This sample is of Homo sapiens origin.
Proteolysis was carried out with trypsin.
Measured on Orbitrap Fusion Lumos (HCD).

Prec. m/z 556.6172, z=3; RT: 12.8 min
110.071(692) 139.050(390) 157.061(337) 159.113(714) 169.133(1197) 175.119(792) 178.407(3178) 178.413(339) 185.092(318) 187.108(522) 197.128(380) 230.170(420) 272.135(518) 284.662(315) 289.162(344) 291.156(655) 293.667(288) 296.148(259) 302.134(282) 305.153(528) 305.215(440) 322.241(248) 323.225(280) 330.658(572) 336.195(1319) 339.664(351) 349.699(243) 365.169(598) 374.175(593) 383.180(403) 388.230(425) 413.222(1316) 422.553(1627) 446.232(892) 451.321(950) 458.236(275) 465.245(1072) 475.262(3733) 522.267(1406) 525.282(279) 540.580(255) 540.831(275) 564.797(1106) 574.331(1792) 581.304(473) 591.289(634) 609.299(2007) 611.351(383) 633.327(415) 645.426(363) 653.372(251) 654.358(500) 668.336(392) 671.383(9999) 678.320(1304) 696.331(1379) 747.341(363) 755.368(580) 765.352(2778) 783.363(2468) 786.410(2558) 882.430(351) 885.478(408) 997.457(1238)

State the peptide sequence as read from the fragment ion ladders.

Precursor: m/z 556.6172; charge: 3+; neutral mass: 1666.830 Da.

Stepping through the y ions from the C-terminus, beginning from water plus a proton (19.018):
y1 175.119: +156.101 = R
y2 289.162: +114.043 = N
y3 388.230: +99.068 = V
y4 475.262: +87.032 = S
y5 574.331: +99.069 = V
y6 671.383: +97.052 = P
y7 786.410: +115.027 = D
y8 885.478: +99.068 = V
Going from the last y ion to the whole peptide (MH+): 782.36 = residues left unassigned

For the b series, read from the N-terminus and start from a proton (1.007):
b1 465.245: +464.238 = C(+57.02) with the terminal +304.21
b2 522.267: +57.022 = G
b3 609.299: +87.032 = S
b4 696.331: +87.032 = S
b5 783.363: +87.032 = S
b6 882.430: +99.067 = V
b7 997.457: +115.027 = D

The sequence assigned to this spectrum is (tmtpro)-C(cam)GSSSVDPVSVNR, and its computed mass is 1666.827 Da.

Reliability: 99%
Peak labels: {"y6": 671.383, "y4": 475.262, "b5-H2O": 765.352, "y7": 786.410, "b5": 783.363, "b3": 609.299, "y5": 574.331, "b2": 522.267, "b4": 696.331, "y6^2": 336.195, "b4-H2O": 678.320, "b7": 997.457, "internal PV-CO": 169.133, "b1": 465.245, "y1": 175.119, "internal SV-CO": 159.113, "b3-H2O": 591.289, "a5": 755.368, "internal SV": 187.108, "y2-NH3": 272.135, "y6-NH3": 654.358, "a3": 581.304, "cleaved tag": 305.215, "y3": 388.230, "y8": 885.478, "a4": 668.336, "internal PV": 197.128, "b6": 882.430, "y2": 289.162, "internal SVD": 302.134, "y4-NH3": 458.236, "y6-H2O": 653.372}